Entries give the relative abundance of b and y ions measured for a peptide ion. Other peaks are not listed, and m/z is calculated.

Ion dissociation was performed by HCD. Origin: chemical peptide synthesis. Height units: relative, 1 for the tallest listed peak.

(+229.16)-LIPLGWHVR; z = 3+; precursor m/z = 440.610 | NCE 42
175.1190,0.200 = y(1)
206.1268,0.070 = y(3)++
274.1874,0.120 = y(2)
343.2543,0.800 = b(1)
411.2463,0.170 = y(3)
456.3383,1.000 = b(2)
553.3911,0.010 = b(3)
597.3256,0.050 = y(4)
654.3470,0.260 = y(5)
666.4752,0.020 = b(4)
723.4966,0.030 = b(5)
767.4311,0.070 = y(6)
864.4839,0.020 = y(7)

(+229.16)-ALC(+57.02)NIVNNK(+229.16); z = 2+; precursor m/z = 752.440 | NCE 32
301.2073,0.970 = b(1)
376.2757,0.470 = y(1)
414.2914,0.670 = b(2)
490.3187,0.460 = y(2)
574.3220,0.370 = b(3)
604.3616,1.000 = y(3)
688.3650,0.800 = b(4)
703.4300,0.930 = y(4)
801.4490,0.890 = b(5)
816.5141,0.280 = y(5)
900.5175,0.730 = b(6)
930.5570,0.370 = y(6)
1014.5604,0.360 = b(7)
1090.5876,0.640 = y(7)
1128.6033,0.230 = b(8)
1203.6718,0.520 = y(8)

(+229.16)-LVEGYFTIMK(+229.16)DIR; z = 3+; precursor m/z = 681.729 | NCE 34
175.1190,0.100 = y(1)
288.2030,1.000 = y(2)
343.2543,0.060 = b(1)
442.3227,0.040 = b(2)
446.2678,0.010 = y(5)++
571.3653,0.040 = b(3)
628.3867,0.030 = b(4)
736.9103,0.030 = y(10)++
791.4501,0.040 = b(5)
801.4316,0.020 = y(11)++
820.9780,0.020 = b(10)++
850.9658,0.040 = y(12)++
878.4914,0.650 = b(11)++
935.0334,0.030 = b(12)++
938.5185,0.010 = b(6)

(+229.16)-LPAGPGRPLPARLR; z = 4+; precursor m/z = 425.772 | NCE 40
175.1190,0.210 = y(1)
288.2030,0.070 = y(2)
306.7007,0.100 = y(5)++
343.2543,1.000 = b(1)
363.2427,0.020 = y(6)++
378.2402,0.020 = y(10)+++
411.7690,0.150 = y(7)++
420.9264,0.010 = y(12)+++
439.7741,0.050 = b(7)++
440.3070,0.030 = b(2)
453.2773,0.120 = y(13)+++
471.6278,0.020 = b(12)+++
511.3441,0.110 = b(3)
515.3412,0.020 = y(4)
544.8425,0.070 = b(9)++
566.8568,0.020 = y(10)++
568.3656,0.160 = b(4)
593.3689,0.010 = b(10)++
595.3674,0.290 = y(11)++
612.3940,0.110 = y(5)
630.8860,0.120 = y(12)++
679.4124,0.080 = y(13)++
722.4398,0.010 = b(6)
725.4781,0.010 = y(6)
763.4800,0.040 = b(13)++
822.5308,0.080 = y(7)

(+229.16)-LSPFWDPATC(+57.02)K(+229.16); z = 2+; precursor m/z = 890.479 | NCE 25
343.2543,0.190 = b(1)
376.2757,0.050 = y(1)
430.2863,0.330 = b(2)
536.3064,0.040 = y(2)
637.3541,0.040 = y(3)
674.4075,0.050 = b(4)
675.8394,0.040 = y(9)++
708.3912,0.010 = y(4)
719.3553,0.070 = y(10)++
805.4440,1.000 = y(5)
860.4868,0.080 = b(5)
920.4709,0.120 = y(6)
975.5137,0.850 = b(6)
1106.5502,0.050 = y(7)
1244.6512,0.020 = b(9)
1350.6714,0.230 = y(9)
1404.6819,0.020 = b(10)
1437.7034,0.120 = y(10)

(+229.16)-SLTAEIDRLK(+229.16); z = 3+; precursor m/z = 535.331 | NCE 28
323.2341,1.000 = y(3)++
376.2757,0.400 = y(1)
437.2896,0.600 = y(5)++
489.3598,0.200 = y(2)
558.3165,0.200 = b(8)++
731.4137,0.400 = b(5)

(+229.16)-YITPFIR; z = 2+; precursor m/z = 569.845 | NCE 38
175.1190,1.000 = y(1)
288.2030,0.080 = y(2)
393.2336,0.460 = b(1)
506.3176,0.380 = b(2)
532.3242,0.190 = y(4)
607.3653,0.850 = b(3)
633.3719,0.150 = y(5)
704.4180,0.030 = b(4)
746.4559,0.250 = y(6)
851.4865,0.540 = b(5)
964.5705,0.100 = b(6)

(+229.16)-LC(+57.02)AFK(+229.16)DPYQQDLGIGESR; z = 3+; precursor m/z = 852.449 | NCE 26
175.1190,0.013 = y(1)
262.1510,0.093 = y(2)
343.2543,0.040 = b(1)
448.2150,0.013 = y(4)
539.8278,0.027 = b(5)++
597.3413,1.000 = b(6)++
618.3206,0.013 = y(6)
727.3994,0.040 = b(8)++
731.4046,0.147 = y(7)
791.4286,0.040 = b(9)++
846.4316,0.067 = y(8)
855.4579,0.027 = b(10)++
912.9714,0.227 = b(11)++
969.5134,0.027 = b(12)++
974.4902,0.027 = y(9)
991.5127,0.013 = y(15)++
998.0242,0.040 = b(13)++
1054.5662,0.027 = b(14)++
1107.0465,0.040 = y(17)++
1147.5981,0.080 = b(16)++
1191.1143,0.013 = b(17)++
1193.6753,0.013 = b(6)
1362.6648,0.267 = y(12)

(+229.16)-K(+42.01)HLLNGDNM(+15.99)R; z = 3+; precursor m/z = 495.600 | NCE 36
175.1190,0.120 = y(1)
269.1710,0.710 = b(2)++
325.7130,0.350 = b(3)++
382.2550,0.050 = b(4)++
400.2757,0.240 = b(1)
436.1973,0.070 = y(3)
439.2765,0.060 = b(5)++
467.7872,0.020 = b(6)++
525.3007,0.030 = b(7)++
537.3347,1.000 = b(2)
551.2242,0.020 = y(4)
582.3221,0.010 = b(8)++
608.2457,0.080 = y(5)
650.4187,0.170 = b(3)
722.2886,0.180 = y(6)
763.5027,0.020 = b(4)
835.3727,0.070 = y(7)